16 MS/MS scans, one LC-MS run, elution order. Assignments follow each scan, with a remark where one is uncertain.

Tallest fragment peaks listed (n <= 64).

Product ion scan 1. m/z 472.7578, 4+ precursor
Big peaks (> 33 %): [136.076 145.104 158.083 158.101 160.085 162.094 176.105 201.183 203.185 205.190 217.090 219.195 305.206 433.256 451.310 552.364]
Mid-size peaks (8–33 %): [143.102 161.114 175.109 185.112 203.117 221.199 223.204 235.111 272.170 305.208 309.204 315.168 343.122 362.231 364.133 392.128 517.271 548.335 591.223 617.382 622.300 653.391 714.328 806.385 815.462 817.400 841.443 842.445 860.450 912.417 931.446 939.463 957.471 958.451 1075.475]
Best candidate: no confident match

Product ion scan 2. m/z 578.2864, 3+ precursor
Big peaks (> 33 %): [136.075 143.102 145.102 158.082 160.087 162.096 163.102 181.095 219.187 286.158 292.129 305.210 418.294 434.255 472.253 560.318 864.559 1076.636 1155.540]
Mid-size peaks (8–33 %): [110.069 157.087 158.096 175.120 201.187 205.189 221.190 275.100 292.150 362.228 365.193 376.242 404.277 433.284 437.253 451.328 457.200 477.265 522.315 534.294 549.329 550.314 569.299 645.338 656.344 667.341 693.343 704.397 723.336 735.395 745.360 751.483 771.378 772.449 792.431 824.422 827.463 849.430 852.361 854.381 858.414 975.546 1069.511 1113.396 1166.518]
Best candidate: (+304.21)-IMPDSNDSPPAER
P(correct): 85%
Peak identities: 175.12 -> y1; 472.25 -> y4; 569.30 -> y5; 656.34 -> y6; 771.38 -> y7; 418.29 -> b1; 549.33 -> b2; 1166.52 -> y11-H2O

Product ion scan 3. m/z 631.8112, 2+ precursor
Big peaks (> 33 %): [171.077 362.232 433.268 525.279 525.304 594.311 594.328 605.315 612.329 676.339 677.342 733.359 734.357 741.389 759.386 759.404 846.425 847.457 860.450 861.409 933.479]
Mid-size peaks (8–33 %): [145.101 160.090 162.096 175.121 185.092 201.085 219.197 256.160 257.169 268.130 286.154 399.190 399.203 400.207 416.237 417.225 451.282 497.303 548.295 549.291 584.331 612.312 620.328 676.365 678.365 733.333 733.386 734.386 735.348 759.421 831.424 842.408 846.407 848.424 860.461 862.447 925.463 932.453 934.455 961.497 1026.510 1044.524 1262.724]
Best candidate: (+304.21)-EENGPAADR
P(correct): 40%
Peak identities: 175.12 -> y1; 677.34 -> b3; 734.36 -> b4; 831.42 -> b5

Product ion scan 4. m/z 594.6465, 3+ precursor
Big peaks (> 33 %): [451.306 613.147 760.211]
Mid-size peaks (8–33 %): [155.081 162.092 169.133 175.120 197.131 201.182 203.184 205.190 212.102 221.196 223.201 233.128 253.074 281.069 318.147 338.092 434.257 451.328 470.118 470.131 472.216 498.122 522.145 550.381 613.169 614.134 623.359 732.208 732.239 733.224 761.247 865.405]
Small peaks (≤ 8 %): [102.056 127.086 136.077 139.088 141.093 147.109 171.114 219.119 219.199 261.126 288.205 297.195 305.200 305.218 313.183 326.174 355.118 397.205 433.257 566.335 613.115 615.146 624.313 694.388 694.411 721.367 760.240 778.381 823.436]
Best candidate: (+304.21)-EPTTLASGPSSFQR
P(correct): 85%
Peak identities: 175.12 -> y1; 624.31 -> y5; 721.37 -> y6; 778.38 -> y7; 434.26 -> b1; 102.06 -> immonium E

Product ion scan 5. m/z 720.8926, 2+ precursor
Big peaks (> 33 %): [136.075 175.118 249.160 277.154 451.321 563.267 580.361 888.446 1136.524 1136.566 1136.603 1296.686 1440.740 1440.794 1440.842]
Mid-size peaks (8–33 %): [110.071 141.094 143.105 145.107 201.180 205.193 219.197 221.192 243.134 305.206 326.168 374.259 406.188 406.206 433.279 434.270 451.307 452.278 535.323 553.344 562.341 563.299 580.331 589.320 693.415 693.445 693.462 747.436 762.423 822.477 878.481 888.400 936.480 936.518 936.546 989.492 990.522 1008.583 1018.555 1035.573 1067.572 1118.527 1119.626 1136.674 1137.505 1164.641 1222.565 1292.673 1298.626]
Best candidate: (+304.21)-QADEIEK(+304.21)
P(correct): 75%
Peak identities: 451.32 -> y1; 580.36 -> y2; 693.45 -> y3; 822.48 -> y4; 433.28 -> b1; 990.52 -> b6; 562.34 -> y2-H2O

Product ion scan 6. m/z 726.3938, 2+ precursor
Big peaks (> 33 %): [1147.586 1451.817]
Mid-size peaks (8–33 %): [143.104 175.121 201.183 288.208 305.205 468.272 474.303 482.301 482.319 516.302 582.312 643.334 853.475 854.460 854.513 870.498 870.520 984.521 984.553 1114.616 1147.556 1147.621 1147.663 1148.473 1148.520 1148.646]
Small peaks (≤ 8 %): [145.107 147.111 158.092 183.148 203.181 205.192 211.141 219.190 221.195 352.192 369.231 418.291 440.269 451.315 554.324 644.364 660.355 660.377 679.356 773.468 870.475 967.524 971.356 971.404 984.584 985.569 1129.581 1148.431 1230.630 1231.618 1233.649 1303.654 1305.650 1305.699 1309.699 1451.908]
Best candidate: (+304.21)-YNPIGESVLR
P(correct): 99%
Peak identities: 175.12 -> y1; 288.21 -> y2; 474.30 -> y4; 660.38 -> y6; 870.50 -> y8; 984.55 -> y9; 468.27 -> b1; 582.31 -> b2; 158.09 -> y1-NH3; 643.33 -> y6-NH3; 853.48 -> y8-NH3; 967.52 -> y9-NH3; 1147.59 -> b8-NH3; 554.32 -> a2; 1451.82 -> precursor

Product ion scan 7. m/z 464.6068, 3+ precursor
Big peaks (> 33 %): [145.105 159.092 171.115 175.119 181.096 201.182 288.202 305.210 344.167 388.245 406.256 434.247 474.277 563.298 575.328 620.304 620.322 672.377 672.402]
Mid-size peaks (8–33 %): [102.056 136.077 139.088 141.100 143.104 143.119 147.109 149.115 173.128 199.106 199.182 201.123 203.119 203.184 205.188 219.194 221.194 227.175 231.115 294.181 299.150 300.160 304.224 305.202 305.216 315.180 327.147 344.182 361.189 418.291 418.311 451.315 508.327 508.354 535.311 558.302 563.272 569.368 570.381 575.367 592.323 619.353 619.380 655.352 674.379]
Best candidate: (+304.21)-TVNVSLADLR
P(correct): 70%
Peak identities: 175.12 -> y1; 288.20 -> y2; 294.18 -> y5^2; 674.38 -> y6; 406.26 -> b1; 619.38 -> b3; 305.21 -> cleaved tag
Likely also present: (+304.21)-EEGVPTLWR [z=3] - 474.28 -> y3; 563.30 -> b2; 575.33 -> y4; 620.32 -> b3; 672.38 -> y5

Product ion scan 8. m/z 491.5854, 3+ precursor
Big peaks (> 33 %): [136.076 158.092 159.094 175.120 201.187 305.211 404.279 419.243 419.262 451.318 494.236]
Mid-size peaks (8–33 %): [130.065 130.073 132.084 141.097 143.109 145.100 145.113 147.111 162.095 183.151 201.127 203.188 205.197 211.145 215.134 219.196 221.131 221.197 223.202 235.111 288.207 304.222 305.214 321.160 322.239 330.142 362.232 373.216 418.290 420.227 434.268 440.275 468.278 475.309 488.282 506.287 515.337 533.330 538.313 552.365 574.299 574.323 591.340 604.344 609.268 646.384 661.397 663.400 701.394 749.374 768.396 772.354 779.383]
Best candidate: none found

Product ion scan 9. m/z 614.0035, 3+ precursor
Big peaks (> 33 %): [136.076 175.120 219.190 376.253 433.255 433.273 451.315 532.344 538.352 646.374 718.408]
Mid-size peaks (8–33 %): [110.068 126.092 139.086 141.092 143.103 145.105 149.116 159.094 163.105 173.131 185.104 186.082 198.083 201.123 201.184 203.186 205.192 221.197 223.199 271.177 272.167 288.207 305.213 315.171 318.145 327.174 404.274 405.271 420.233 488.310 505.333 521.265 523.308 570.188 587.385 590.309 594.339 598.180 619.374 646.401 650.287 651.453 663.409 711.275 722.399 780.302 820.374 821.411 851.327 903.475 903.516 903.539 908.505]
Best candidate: (+304.21)-QVNYQGQMVSLIR
P(correct): 99%
Peak identities: 175.12 -> y1; 288.21 -> y2; 488.31 -> y4; 587.39 -> y5; 903.52 -> y8; 433.27 -> b1; 532.34 -> b2; 646.37 -> b3; 271.18 -> y2-NH3; 405.27 -> a1; 136.08 -> immonium Y; 305.21 -> cleaved tag

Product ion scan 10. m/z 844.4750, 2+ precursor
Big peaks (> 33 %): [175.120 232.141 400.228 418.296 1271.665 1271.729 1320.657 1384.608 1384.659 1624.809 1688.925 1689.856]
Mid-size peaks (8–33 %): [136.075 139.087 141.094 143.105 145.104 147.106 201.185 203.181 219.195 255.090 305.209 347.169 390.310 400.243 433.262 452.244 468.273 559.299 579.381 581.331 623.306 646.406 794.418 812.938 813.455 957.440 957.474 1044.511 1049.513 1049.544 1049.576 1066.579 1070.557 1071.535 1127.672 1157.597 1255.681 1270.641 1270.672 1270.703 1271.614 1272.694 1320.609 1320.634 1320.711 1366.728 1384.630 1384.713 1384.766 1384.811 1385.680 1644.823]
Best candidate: no peptide assigned

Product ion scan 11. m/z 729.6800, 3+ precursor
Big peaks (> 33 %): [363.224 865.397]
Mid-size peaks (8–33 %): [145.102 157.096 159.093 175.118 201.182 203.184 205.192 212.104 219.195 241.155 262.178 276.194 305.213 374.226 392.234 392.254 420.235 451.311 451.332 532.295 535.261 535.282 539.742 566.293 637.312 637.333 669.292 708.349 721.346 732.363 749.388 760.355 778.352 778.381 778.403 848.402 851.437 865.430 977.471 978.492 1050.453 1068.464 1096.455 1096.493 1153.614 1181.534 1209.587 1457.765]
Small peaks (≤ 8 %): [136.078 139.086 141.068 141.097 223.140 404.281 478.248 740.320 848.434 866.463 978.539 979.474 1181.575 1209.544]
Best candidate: no confident match

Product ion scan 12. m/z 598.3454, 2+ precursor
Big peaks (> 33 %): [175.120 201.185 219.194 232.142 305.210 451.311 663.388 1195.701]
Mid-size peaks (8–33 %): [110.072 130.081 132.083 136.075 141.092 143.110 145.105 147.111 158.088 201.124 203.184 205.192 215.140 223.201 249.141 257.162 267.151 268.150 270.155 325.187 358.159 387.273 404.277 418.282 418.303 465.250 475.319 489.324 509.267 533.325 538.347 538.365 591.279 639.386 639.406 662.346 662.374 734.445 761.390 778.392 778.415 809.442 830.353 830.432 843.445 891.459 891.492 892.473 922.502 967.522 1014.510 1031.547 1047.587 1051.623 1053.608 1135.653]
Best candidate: (+304.21)-VEEM(+15.99)IVR
P(correct): 75%
Peak identities: 175.12 -> y1; 387.27 -> y3; 404.28 -> b1; 533.33 -> b2; 662.37 -> b3; 922.50 -> b5; 257.16 -> y2-NH3

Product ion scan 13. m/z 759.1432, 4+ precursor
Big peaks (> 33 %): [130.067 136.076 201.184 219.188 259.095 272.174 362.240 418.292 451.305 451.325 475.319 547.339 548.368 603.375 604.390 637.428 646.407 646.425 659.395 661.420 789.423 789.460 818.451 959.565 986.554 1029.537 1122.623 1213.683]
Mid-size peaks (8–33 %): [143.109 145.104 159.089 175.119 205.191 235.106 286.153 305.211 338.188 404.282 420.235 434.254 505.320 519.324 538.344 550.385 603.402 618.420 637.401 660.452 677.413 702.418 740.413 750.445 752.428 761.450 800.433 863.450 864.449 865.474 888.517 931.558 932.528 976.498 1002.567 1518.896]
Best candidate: (+304.21)-GLQWVAYIYDDGSSTSYADSVK(+304.21)
P(correct): 98%
Peak identities: 451.33 -> y1; 550.39 -> y2; 637.43 -> y3; 986.55 -> y6; 362.24 -> b1; 475.32 -> b2; 603.38 -> b3; 789.46 -> b4; 888.52 -> b5; 959.57 -> b6; 1122.62 -> b7; 136.08 -> immonium Y; 305.21 -> cleaved tag

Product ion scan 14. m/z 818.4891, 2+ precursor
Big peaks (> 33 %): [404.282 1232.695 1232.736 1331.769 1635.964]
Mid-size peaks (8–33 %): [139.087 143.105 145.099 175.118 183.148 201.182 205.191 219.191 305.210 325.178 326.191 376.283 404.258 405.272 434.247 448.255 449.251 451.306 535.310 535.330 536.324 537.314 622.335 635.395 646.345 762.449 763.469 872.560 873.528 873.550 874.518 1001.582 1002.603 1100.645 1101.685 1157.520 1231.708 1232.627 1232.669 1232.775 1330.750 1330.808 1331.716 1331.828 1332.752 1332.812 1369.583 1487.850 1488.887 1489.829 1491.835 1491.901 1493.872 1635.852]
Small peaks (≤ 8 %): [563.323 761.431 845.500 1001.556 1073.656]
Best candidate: no reliable match

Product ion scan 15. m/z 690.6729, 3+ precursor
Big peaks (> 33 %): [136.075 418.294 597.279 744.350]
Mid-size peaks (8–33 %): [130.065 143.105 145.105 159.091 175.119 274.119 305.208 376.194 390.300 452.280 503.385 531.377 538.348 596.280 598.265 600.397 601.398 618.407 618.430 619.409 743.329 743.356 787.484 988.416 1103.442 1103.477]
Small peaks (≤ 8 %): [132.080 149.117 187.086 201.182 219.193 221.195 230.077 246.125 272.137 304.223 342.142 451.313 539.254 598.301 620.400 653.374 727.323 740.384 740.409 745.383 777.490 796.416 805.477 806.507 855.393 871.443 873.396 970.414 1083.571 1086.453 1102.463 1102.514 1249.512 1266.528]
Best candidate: unidentified

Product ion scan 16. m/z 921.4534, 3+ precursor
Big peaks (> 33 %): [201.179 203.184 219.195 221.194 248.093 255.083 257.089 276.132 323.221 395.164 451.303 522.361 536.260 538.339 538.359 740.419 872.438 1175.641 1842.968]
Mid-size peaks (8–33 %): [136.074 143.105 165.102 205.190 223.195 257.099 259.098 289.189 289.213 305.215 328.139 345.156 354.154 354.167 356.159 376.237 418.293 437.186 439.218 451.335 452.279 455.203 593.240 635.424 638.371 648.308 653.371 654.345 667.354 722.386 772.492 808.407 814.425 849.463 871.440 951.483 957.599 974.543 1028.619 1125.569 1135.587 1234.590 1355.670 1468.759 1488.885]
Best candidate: no peptide assigned

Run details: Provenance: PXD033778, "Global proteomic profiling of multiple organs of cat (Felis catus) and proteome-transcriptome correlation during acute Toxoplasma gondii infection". Organism of origin: Felis catus. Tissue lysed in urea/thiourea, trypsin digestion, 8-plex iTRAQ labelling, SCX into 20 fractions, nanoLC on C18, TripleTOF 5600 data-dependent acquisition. Sample details: time: 7 days post-infection. Digest: trypsin. MS used: TripleTOF 5600.